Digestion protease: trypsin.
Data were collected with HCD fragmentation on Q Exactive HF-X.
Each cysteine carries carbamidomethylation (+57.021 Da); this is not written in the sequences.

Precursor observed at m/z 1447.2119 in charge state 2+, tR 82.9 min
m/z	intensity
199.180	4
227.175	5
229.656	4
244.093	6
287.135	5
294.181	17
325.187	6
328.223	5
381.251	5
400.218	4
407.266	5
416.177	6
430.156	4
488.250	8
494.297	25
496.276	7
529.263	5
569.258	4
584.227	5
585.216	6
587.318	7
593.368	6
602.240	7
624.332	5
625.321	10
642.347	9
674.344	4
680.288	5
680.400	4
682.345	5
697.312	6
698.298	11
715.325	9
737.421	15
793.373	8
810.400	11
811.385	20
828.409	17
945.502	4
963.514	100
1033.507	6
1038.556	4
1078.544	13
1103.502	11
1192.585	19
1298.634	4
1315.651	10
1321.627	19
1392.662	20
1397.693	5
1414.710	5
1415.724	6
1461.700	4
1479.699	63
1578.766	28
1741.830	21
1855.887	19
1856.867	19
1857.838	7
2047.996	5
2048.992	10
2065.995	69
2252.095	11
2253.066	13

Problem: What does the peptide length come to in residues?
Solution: It has 27 residues.

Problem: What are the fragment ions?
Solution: 963.514 is y9; 2065.995 is y19; 1479.699 is y14; 1578.766 is y15; 494.297 is y4; 1741.830 is y16; 811.385 is b8-17; 1392.662 is y13; 1321.627 is y12; 1192.585 is y11; 1855.887 is y17; 828.409 is b8; 294.181 is y2; 737.421 is y7; 1078.544 is y10; 810.400 is b8-18; 625.321 is b6-17; 1315.651 is b12; 2048.992 is y19-17; 642.347 is b6; 488.250 is PLNY internal; 587.318 is PLNYV internal; 496.276 is b5-17; 593.368 is y5; 325.187 is PLN internal; 416.177 is TANE internal; 1415.724 is b13 iso1; 1033.507 is y19^2+; 244.093 is NE internal; 682.345 is b7-17; 1414.710 is b13; 328.223 is b3; 227.175 is b2; 407.266 is y3; 624.332 is b6-18; 2047.996 is y19-18; 287.135 is TAN internal; 1397.693 is b13-17; 381.251 is b4-18; 1298.634 is b12-17; 400.218 is LTAN internal; 430.156 is NEGE internal; 945.502 is y9-18; 1461.700 is y14-18; 199.180 is a2; 1038.556 is b10; 680.400 is y6

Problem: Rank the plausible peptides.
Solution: ILTANEGEPLNYVSAENDPEGSVSIFK (confidence 0.99)

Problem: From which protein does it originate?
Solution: Alkaline phosphatase (Esi_0016_0048, D7FLI4), residues 129 to 155.

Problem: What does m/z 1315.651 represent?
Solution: The peak at m/z 1315.651 comes from b12, that is, the first 12 residues (ILTANEGEPLNY), charge 1+.

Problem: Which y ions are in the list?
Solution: y2, y3, y4, y5, y6, y7, y9, y10, y11, y12, y13, y14, y15, y16, y17 and y19.

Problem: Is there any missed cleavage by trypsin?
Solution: No, none.